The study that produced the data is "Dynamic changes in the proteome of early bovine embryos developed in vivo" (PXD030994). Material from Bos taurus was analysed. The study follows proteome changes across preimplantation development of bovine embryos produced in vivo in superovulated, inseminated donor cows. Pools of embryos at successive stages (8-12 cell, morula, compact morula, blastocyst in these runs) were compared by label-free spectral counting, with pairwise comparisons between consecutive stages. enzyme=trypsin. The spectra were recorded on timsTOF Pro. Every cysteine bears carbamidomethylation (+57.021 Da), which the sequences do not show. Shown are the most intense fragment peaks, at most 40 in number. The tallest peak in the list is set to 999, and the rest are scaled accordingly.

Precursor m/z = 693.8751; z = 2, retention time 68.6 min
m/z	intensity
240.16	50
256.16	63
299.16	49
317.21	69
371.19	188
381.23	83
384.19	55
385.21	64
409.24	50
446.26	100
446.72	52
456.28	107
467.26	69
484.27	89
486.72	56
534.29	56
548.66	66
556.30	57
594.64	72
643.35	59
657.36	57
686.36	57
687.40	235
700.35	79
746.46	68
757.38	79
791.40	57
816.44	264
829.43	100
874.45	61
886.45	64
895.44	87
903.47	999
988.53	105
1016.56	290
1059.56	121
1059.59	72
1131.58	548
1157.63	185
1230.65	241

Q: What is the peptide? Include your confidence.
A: GVVDISELQEGLK - 99%

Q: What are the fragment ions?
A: 256.16: b3; 371.19: b4; 446.26: y4; 456.28: a5; 484.27: b5; 687.40: y6; 700.35: b7; 816.44: y7; 886.45: y8-NH3; 903.47: y8; 1016.56: y9; 1131.58: y10; 1230.65: y11